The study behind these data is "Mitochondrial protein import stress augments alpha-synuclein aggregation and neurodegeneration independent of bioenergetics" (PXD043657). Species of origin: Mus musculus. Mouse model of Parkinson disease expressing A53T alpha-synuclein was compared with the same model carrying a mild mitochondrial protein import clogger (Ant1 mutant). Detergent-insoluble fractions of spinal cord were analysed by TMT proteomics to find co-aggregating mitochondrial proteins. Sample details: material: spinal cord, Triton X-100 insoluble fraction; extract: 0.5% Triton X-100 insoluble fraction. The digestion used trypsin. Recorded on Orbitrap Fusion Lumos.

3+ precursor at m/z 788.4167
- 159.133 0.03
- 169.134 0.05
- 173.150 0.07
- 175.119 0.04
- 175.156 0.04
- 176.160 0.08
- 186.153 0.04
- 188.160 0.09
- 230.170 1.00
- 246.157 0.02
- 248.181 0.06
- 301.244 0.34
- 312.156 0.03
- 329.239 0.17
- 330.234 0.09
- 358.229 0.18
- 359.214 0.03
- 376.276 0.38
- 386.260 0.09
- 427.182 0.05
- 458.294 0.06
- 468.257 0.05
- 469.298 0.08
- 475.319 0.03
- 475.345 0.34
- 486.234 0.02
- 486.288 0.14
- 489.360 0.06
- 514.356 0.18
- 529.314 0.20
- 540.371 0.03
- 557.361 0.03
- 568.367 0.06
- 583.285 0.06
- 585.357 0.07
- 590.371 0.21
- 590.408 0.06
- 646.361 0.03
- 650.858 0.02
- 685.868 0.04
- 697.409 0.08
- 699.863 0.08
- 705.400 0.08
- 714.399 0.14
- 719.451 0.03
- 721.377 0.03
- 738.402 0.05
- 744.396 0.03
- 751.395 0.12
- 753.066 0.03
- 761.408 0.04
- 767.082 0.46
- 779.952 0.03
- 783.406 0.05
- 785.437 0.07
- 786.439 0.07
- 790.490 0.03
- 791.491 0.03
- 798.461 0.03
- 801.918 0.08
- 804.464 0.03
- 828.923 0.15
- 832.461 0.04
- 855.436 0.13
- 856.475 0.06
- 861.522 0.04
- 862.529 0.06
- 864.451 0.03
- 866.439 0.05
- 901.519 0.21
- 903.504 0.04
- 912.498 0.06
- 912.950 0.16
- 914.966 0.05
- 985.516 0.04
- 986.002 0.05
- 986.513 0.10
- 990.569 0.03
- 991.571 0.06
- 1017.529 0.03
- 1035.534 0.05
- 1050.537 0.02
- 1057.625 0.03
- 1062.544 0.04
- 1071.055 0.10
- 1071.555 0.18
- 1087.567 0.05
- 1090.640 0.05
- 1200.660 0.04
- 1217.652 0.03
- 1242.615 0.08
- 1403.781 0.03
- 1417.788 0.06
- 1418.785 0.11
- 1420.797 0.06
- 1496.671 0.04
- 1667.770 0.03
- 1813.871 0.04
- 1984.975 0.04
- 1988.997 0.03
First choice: (tmt)-VGM(ox)VETNSQDRPVDDVK(tmt), 0.99
Mods: a TMT 6/10/11-plex tag on the N-terminus, oxidation on M3 and a TMT 6/10/11-plex tag on K17
Calculated monoisotopic mass: 2362.2204 Da
Precursor error: +3.3 ppm
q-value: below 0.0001
Source protein: Peptidyl-prolyl cis-trans isomerase-like 1 (Ppil1, Q9D0W5)
Residues: 142-158
Observed mass: 2362.228 Da
Explained peaks:
| m/z | ion |
|---|---|
| 230.170 | intact tag |
| 767.082 | precursor-CH4SO(3+) |
| 376.276 | y1 |
| 475.345 | y2 |
| 301.244 | a1 |
| 590.371 | y3 |
| 901.519 | y6 |
| 529.314 | y7(2+) |
| 329.239 | b1 |
| 751.395 | y11(2+) |
| 386.260 | b2 |
| 1242.615 | b10-CH4SO |
| 801.918 | y12(2+) |
| 469.298 | b3-CH4SO |
| 705.400 | y4 |
| 697.409 | b5-CH4SO |
| 912.498 | b7-CH4SO |
| 568.367 | b4-CH4SO |
| 468.257 | int(DRPV) |
| 866.439 | y13(2+) |
| 427.182 | int(PVDD) |
| 761.408 | b5 |
| 804.464 | y5 |
| 798.461 | b6-CH4SO |
| 1057.625 | y7 |
| 312.156 | int(PVD) |
| 650.858 | y9(2+) |